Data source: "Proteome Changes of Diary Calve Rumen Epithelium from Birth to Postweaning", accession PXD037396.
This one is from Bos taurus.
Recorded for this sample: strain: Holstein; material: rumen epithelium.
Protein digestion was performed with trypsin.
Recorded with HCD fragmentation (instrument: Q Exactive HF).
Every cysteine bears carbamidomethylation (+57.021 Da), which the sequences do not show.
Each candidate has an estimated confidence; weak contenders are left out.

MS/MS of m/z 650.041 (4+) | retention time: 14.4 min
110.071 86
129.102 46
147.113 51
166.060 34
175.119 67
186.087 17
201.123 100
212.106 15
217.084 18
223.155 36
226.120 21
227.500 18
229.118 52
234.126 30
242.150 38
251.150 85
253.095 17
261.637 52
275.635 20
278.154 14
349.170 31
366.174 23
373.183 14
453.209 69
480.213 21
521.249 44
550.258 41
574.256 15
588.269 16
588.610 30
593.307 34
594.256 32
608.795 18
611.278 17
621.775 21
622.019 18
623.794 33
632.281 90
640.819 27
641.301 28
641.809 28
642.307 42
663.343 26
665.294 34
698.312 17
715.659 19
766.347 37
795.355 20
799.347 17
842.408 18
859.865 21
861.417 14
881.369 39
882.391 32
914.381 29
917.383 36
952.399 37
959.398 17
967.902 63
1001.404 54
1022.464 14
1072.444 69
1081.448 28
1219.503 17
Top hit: LHDSPLTDENKEHEADTANMSDK (99%)
Calculated monoisotopic mass: 2596.1347 Da | Bond coverage: 18 of 22 | Organism: Bos taurus | Observed mass: 2596.135 Da | Order taken from the database: N10-H13, S21-D22
Fragment assignments: 147.113 y1+ | 349.170 y3+ | 480.213 y4+ | 594.256 y5+ | 665.294 y6+ | 766.347 y7+ | 881.369 y8+ | 952.399 y9+ | 1081.448 y10+ | 795.355 y14++ | 859.865 y15++ | 917.383 y16++ | 967.902 y17++ | 715.659 y19+++ | 621.775 y22++++ | 251.150 b2+ | 366.174 b3+ | 453.209 b4+ | 550.258 b5+ | 275.635 b5++ | 663.343 b6+ | 611.278 b16+++ | 129.102 y1-H2O+ | 959.398 y17-NH3++ | 861.417 b8-H2O+ | 223.155 a2+ | 186.087 int. AN | 217.084 int. TD | 253.095 int. HD | 110.071 immonium H